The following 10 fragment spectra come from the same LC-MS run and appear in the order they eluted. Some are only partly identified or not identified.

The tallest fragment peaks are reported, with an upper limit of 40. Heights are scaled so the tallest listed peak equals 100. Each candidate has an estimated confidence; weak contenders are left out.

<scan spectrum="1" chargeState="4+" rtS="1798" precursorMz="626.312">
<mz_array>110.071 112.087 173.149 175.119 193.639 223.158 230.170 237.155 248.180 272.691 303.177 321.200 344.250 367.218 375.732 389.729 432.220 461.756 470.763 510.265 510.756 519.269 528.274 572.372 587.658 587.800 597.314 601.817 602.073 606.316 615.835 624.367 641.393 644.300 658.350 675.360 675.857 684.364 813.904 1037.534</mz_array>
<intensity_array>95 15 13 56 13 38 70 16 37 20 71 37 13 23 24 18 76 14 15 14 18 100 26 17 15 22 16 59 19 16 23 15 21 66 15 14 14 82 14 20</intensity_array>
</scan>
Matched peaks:
  175.119 y1+ +R
  303.177 y2+ +Q
  432.220 y3+ +E
  644.300 y5+ +PD
  615.835 y8++ +TQK(+229.16)
  684.364 y9++ +H
  193.639 b1++ +(+229.16)-R
  237.155 b2++ +S
  572.372 b3+ +V
  675.360 y9-H2O++
  675.857 y9-NH3++
  641.393 b4-H2O+
  321.200 b4-H2O++
  389.729 b5-H2O++
  461.756 b7-H3PO4++
  1037.534 b8-H3PO4+
  519.269 b8-H3PO4++
  587.800 b9-H3PO4++
  601.817 precursor-H3PO4++++
  110.071 immonium H
  112.087 immonium R-NH3
  230.170 cleaved tag
  602.073 precursor-H3PO4++++ M+1
Sequences that fit:
1. (+229.16)-RSVSHGS(+79.97)N(+0.98)HTQK(+229.16)PDEQR	0.75
2. (+229.16)-RSVS(+79.97)HGSNHTQK(+229.16)PDEQR picked at isotope +1	0.15
From protein: Protein PRRC2C (PRRC2C, Q9Y520)

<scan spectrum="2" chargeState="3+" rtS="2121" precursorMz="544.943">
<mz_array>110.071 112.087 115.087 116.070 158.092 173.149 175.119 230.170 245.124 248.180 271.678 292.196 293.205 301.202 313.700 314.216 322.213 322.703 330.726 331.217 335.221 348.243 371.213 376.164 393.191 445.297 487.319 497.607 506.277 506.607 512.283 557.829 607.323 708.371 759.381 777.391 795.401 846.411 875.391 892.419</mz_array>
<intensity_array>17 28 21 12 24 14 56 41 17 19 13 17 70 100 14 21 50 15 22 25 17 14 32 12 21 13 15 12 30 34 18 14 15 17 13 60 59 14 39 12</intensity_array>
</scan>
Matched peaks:
  175.119 y1+ +R
  393.191 y3+ +MS
  506.277 y4+ +I
  607.323 y5+ +T
  708.371 y6+ +T
  331.217 b1+ +(+229.16)-T
  487.319 b2+ +R
  322.213 b3++ +R
  158.092 y1-NH3+
  245.124 y2-NH3+
  376.164 y3-NH3+
  777.391 y7-H3PO4+
  892.419 y8-H3PO4+
  313.700 b3-NH3++
  371.213 b4-NH3++
  512.283 precursor-H3PO4+++
  112.087 immonium R-NH3
  230.170 cleaved tag
Sequences that fit:
1. (+229.16)-TRRN(+0.98)S(+79.97)TTIMSR	0.70
2. (+229.16)-TRRNS(+79.97)TTIMSR picked at isotope +1	0.15
3. another sequence or form	0.15
The 1 Da shift has two readings: isotope or deamidation.
From protein: PABIR family member 2 (PABIR2, Q7Z309)

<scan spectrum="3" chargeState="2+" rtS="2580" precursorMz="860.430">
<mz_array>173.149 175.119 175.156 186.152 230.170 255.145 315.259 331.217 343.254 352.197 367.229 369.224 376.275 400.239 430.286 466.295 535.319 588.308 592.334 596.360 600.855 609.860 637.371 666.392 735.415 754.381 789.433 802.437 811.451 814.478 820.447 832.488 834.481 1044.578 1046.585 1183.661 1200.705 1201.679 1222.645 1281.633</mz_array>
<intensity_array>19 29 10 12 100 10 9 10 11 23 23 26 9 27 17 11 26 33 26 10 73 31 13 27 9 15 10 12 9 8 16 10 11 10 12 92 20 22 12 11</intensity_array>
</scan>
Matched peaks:
  376.275 y1+ +K(+229.16)
  637.371 y4+ +SSS
  1222.645 y11+
  331.217 b1+ +(+229.16)-T
  400.239 b2-H3PO4+
  811.451 precursor-H3PO4++
  230.170 cleaved tag
Sequences that fit:
1. (+229.16)-TS(+79.97)PSSGSAVSSSK(+229.16)	0.80
2. another sequence or form	0.20

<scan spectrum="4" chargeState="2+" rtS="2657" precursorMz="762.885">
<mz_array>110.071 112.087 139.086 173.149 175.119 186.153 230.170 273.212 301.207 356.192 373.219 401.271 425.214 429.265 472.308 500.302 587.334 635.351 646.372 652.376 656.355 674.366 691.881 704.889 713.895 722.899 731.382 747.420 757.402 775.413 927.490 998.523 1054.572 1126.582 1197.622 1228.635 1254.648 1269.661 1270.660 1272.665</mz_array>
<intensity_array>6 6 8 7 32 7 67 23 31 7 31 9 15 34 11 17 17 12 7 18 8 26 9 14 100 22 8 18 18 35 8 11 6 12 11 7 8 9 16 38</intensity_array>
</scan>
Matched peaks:
  175.119 y1+ +R
  373.219 y3+ +PT
  301.207 b1+ +(+229.16)-A
  429.265 b2+ +Q
  500.302 b3+ +A
  587.334 b4+ +S
  674.366 b5+ +S
  775.413 b6+ +T
  356.192 y3-NH3+
  652.376 y6-H3PO4+
  927.490 y9-H3PO4+
  998.523 y10-H3PO4+
  1126.582 y11-H3PO4+
  656.355 b5-H2O+
  757.402 b6-H2O+
  1054.572 b9-H3PO4+
  273.212 a1+
  401.271 a2+
  472.308 a3+
  646.372 a5+
  747.420 a6+
  713.895 precursor-H3PO4++
  112.087 immonium R-NH3
  230.170 cleaved tag
Sequences that fit:
1. (+229.16)-AQASSTPLS(+79.97)PTR	0.99
Chemical formula: C58[13C]4H107N17[15N]O24P
Intensity explained: 73%
Bond coverage: 8 of 11
From protein: Prelamin-A/C (LMNA, P02545)
Peptide ends: one end was not made by the enzyme

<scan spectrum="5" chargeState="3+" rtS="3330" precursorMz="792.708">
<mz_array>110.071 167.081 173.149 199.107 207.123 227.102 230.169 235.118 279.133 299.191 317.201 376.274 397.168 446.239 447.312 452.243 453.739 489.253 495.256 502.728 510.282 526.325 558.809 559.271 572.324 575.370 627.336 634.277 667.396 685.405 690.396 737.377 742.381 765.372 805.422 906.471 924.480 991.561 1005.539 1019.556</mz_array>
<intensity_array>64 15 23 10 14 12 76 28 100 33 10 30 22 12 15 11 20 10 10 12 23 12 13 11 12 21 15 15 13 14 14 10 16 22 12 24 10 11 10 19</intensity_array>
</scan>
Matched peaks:
  279.133 y2+ +PY
  502.728 b6++
  559.271 b7++ +L
  526.325 b3-H3PO4+
  906.471 b6-H3PO4+
  453.739 b6-H3PO4++
  1019.556 b7-H3PO4+
  510.282 b7-H3PO4++
  558.809 b8-H3PO4++
  627.336 b9-H3PO4++
  742.381 b11-H3PO4++
  110.071 immonium H
  230.169 cleaved tag
Sequences that fit:
1. (+229.16)-RAS(+79.97)HNELPHTELSSQTPY	0.55
2. another sequence or form	0.45

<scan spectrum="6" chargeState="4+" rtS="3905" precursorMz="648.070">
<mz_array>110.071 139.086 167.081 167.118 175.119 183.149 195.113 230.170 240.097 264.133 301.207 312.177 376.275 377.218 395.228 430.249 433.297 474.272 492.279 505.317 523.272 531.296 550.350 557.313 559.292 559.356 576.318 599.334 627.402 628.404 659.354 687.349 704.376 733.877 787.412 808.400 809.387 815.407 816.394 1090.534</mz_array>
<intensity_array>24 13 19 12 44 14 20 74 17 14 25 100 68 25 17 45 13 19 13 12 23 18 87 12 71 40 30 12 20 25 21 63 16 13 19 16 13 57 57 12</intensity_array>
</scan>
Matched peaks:
  175.119 y1+ +R
  312.177 y2+ +H
  523.272 y4+ +PN
  808.400 y7+ +PST
  301.207 b1+ +(+229.16)-A
  430.249 b2+ +E
  559.292 b3+ +E
  687.349 b4+ +Q
  815.407 b5+ +Q
  531.296 a3+
  659.354 a4+
  787.412 a5+
  110.071 immonium H
  230.170 cleaved tag
Sequences that fit:
1. (+229.16)-AEEQQLPPPLS(+79.97)PPSPSTPNHR picked at isotope +1	0.40
2. (+229.16)-AEEQQLPPPLSPPS(+79.97)PSTPNHR picked at isotope +1	0.35
3. (+229.16)-AEEQQLPPPLS(+79.97)PPSPSTPN(+0.98)HR	0.10
4. another sequence or form	0.15
From protein: Myosin phosphatase Rho-interacting protein (MPRIP, Q6WCQ1)

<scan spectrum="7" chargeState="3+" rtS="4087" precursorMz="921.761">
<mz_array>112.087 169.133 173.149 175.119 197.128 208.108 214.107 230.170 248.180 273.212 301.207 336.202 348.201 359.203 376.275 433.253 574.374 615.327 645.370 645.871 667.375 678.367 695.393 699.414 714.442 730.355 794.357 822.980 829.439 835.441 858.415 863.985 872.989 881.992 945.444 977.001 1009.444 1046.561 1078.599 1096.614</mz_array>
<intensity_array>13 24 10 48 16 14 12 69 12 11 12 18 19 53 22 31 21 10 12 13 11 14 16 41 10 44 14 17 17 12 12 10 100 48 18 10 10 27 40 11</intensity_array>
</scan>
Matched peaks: none
Sequences that fit: no reliable match

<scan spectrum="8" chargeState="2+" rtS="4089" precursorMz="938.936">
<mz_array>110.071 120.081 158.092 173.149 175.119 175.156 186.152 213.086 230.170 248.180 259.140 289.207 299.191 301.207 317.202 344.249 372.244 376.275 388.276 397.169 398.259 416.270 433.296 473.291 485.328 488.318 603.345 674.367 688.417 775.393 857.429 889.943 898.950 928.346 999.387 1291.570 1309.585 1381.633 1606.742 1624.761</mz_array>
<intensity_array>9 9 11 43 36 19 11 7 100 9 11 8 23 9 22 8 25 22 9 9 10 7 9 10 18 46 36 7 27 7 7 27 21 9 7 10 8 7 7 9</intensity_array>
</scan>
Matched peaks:
  175.119 y1+ +R
  488.318 y4+ +LVT
  317.202 b1+ +(+229.16)-S
  416.270 b2+ +V
  473.291 b3+ +G
  674.367 b6+ +GSG
  158.092 y1-NH3+
  259.140 y2-NH3+
  398.259 b2-H2O+
  857.429 b9-H3PO4+
  289.207 a1+
  388.276 a2+
  120.081 immonium F
  230.170 cleaved tag
Sequences that fit:
1. (+229.16)-SVGGSGGGS(+79.97)FGDNLVTR picked at isotope +1	0.65
2. (+229.16)-SVGGSGGGSFGDN(+0.98)LVT(+79.97)R	0.10
3. (+229.16)-SVGGS(+79.97)GGGSFGDNLVTR picked at isotope +1	0.10
4. another sequence or form	0.15
From protein: Prelamin-A/C (LMNA, P02545)

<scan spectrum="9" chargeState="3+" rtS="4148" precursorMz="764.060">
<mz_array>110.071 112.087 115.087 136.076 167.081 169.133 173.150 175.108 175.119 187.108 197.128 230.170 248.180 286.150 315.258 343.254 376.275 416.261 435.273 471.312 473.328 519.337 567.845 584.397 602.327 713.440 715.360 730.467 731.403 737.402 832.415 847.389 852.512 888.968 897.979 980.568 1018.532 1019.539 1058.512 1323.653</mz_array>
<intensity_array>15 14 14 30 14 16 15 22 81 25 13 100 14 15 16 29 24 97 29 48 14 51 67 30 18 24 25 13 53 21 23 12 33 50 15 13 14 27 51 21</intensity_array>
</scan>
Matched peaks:
  175.119 y1+ +R
  416.261 y3+ +LQ
  602.327 y5+ +AD
  343.254 b1+ +(+229.16)-L
  471.312 b2+ +Q
  584.397 b3+ +L
  713.440 b4+ +E
  435.273 b5++ +R
  286.150 y2-NH3+
  852.512 b5-NH3+
  567.845 b8-H3PO4++
  315.258 a1+
  169.133 int. PV-CO
  197.128 int. PV
  112.087 immonium R-NH3
  230.170 cleaved tag
Sequences that fit:
1. (+229.16)-LQLERPVS(+79.97)PETQADLQR picked at isotope +1	0.65
2. (+229.16)-LQLERPVSPET(+79.97)Q(+0.98)ADLQR	0.30
From protein: NHS-like protein 3 (NHSL3, Q9P206)

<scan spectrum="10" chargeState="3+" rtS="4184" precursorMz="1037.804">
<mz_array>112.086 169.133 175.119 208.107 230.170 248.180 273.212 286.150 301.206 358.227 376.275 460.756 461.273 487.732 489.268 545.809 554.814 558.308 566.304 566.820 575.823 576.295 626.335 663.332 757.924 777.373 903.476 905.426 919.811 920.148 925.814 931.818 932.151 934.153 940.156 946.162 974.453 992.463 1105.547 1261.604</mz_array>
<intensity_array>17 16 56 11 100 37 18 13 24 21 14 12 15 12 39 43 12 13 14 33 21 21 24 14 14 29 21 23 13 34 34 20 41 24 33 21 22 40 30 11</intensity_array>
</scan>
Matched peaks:
  175.119 y1+ +R
  301.206 b1+ +(+229.16)-A
  358.227 b2+ +G
  489.268 b3+ +M
  576.295 b4+ +S
  663.332 b5+ +S
  777.373 b6+ +N
  905.426 b7+ +Q
  992.463 b8+ +S
  1105.547 b9+ +I
  286.150 y2-H2O+
  626.335 y5-H3PO4+
  974.453 b8-H2O+
  1261.604 b11-H3PO4+
  273.212 a1+
  461.273 a3+
  112.086 immonium R-NH3
  230.170 cleaved tag
Sequences that fit:
1. (+229.16)-AGMSSNQSISS(+79.97)PVLDAVPRT(+79.97)PS(+79.97)RER	0.35
2. (+229.16)-AGMSSNQSIS(+79.97)S(+79.97)PVLDAVPRTPS(+79.97)RER	0.20
3. (+229.16)-AGMSSNQSIS(+79.97)S(+79.97)PVLDAVPRT(+79.97)PSRER	0.15
4. (+229.16)-AGMSSNQSIS(+79.97)SPVLDAVPRT(+79.97)PS(+79.97)RER	0.15
These differ only in where the modification sits.
From protein: Serine/arginine repetitive matrix protein 2 (SRRM2, Q9UQ35)

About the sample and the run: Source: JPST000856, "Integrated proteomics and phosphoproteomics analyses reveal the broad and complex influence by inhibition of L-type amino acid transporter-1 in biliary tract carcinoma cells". The specimen is from Homo sapiens. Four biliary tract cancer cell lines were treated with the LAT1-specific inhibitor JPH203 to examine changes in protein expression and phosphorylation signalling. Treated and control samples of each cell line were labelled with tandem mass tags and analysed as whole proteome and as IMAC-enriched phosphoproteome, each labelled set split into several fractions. For digestion, trypsin was used. These spectra were measured on Q Exactive.